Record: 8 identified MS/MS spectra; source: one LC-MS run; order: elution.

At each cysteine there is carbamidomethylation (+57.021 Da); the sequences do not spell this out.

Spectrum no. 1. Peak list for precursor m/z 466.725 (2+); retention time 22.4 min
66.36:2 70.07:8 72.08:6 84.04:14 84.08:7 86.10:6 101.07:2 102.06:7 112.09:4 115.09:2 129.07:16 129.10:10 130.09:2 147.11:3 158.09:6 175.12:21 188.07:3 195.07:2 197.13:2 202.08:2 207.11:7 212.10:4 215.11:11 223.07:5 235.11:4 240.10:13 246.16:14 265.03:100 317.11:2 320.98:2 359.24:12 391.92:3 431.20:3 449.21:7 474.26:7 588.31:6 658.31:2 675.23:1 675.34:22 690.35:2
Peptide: EQSNDIAR
ID confidence: near certain
Interpreted peaks:
84.04: imm(E-H2O)
86.10: imm(L/I)
101.07: imm(Q)
102.06: a1
112.09: imm(R-NH3)
158.09: y1-NH3
175.12: y1
240.10: b2-H2O
246.16: y2
317.11: int(SND)
359.24: y3
474.26: y4
588.31: y5
658.31: y6-NH3
675.34: y6

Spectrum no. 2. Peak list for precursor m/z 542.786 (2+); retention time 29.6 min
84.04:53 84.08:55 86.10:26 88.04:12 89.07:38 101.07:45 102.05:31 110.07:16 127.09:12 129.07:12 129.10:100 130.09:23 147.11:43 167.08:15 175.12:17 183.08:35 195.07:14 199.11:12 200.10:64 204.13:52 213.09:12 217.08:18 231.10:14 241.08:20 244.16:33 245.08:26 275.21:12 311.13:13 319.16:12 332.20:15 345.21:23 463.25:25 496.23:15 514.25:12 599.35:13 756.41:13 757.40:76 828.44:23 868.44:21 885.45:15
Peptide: AQQPSEVTPK
ID confidence: near certain
Interpreted peaks:
84.04: imm(E-H2O)
84.08: imm(K-NH3)
101.07: imm(Q)
102.05: imm(E)
129.10: y1-H2O
130.09: y1-NH3
147.11: y1
183.08: b2-NH3
200.10: b2
244.16: y2
311.13: b3-NH3
345.21: y3
514.25: int(PSEVT)
757.40: y7
868.44: y8-NH3

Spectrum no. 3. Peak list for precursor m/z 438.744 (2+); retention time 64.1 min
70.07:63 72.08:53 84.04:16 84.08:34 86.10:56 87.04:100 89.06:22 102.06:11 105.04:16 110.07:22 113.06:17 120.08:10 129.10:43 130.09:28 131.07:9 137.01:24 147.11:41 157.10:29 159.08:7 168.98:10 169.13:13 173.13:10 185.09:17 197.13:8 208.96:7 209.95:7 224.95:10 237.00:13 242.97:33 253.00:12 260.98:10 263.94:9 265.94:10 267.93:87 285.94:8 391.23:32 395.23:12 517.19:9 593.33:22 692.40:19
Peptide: SPVTTPFK
ID confidence: near certain
Interpreted peaks:
70.07: imm(P)
72.08: imm(V)
84.08: imm(K-NH3)
120.08: imm(F)
129.10: y1-H2O
130.09: y1-NH3
147.11: y1
157.10: a2
185.09: b2
391.23: y3
395.23: y7++
593.33: y5
692.40: y6

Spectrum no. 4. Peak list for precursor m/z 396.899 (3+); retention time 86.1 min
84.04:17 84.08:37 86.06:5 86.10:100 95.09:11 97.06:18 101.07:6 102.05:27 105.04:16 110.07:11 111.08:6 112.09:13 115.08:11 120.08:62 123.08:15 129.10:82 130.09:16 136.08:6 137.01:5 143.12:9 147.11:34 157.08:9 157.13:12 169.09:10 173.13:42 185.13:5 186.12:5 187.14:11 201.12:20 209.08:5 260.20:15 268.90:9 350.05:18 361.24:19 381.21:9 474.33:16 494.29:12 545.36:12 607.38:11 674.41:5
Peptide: GKTVEEALTIK
ID confidence: near certain
Interpreted peaks:
84.04: imm(E-H2O)
84.08: imm(K-NH3)
86.10: imm(L/I)
102.05: imm(E)
129.10: y1-H2O
130.09: y1-NH3
147.11: y1
186.12: b2
260.20: y2
361.24: y3
474.33: y4
545.36: y5
674.41: y6

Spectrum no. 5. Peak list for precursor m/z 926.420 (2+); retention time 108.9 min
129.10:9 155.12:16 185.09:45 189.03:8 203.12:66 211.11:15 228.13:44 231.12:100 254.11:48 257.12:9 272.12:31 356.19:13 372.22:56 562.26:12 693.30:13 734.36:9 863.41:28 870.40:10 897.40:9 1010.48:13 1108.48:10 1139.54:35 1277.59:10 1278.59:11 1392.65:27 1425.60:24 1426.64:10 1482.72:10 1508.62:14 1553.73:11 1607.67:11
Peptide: VQQATSENMGLMDNWK
ID confidence: very likely
Interpreted peaks:
129.10: y1-H2O
211.11: b2-NH3
228.13: b2
356.19: b3
562.26: y4
693.30: y5
863.41: y7
1108.48: y9
1425.60: y12
1607.67: y14-NH3

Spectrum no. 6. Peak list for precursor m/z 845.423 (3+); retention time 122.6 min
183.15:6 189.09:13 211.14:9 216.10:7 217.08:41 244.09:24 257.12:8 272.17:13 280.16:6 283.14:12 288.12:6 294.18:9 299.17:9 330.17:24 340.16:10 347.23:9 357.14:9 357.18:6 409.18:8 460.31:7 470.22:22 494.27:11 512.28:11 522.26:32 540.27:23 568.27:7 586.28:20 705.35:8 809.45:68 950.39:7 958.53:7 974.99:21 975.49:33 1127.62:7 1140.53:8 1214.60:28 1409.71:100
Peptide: SEIANAPGGAGSLPCTELPHDLSLK
ID confidence: very likely
Interpreted peaks:
183.15: int(LP-CO)
189.09: a2
211.14: int(LP)
216.10: int(AGS)
217.08: b2
257.12: int(ANA)
283.14: int(NAP)
299.17: int(IAN)
330.17: b3
340.16: int(NAPG)
347.23: y3
460.31: y4
568.27: b6-H2O
586.28: b6
705.35: y12++
809.45: y7
974.99: y19++
975.49: y19++ M+1
1409.71: y12

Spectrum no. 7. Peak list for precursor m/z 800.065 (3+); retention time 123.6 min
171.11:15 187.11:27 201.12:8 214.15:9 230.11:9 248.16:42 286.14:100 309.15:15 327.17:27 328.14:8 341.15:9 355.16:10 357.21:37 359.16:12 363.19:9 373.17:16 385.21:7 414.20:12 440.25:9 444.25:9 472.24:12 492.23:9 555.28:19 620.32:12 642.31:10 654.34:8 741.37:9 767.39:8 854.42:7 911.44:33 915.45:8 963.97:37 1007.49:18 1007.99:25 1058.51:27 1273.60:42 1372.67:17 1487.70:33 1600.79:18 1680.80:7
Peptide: LGDVSPTQIDVSQFGSFKEDTK
ID confidence: near certain
Interpreted peaks:
171.11: b2
187.11: int(VS)
230.11: int(TQ)
248.16: y2
286.14: b3
309.15: int(PTQ-H2O)
327.17: int(PTQ)
355.16: int(KED-H2O)
357.21: a4
359.16: int(GDVS)
363.19: y3
373.17: int(KED)
385.21: b4
414.20: int(SPTQ)
444.25: a5
472.24: b5
492.23: y4
555.28: int(PTQID)
620.32: y5
654.34: int(PTQIDV)
767.39: y6
854.42: y7
911.44: y8
915.45: y16++
963.97: y17++
1007.49: y18++
1007.99: y18++ M+1
1058.51: y9
1273.60: y11
1372.67: y12
1487.70: y13
1600.79: y14

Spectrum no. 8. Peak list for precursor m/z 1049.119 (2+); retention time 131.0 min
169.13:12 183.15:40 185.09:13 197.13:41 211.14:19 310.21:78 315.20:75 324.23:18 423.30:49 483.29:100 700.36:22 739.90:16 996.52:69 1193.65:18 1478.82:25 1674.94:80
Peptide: VPIIPVPLKDQDSLVPAPAK
ID confidence: very likely
Interpreted peaks:
169.13: a2
183.15: int(PI-CO)
197.13: b2
211.14: int(PI)
310.21: b3
315.20: y3
324.23: int(PII)
423.30: b4
483.29: y5
1478.82: y14
1674.94: y16

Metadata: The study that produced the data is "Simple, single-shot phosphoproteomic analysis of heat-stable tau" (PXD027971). Organisms in this study: Macaca mulatta and Rattus norvegicus. The sample: material: dorsolateral prefrontal cortex; time: 19.5 years of age; age group: aged, low tau phosphorylation; extract: heat-stable fraction, total lysate (unenriched). Cleavage enzyme: trypsin. Data acquired on Q Exactive.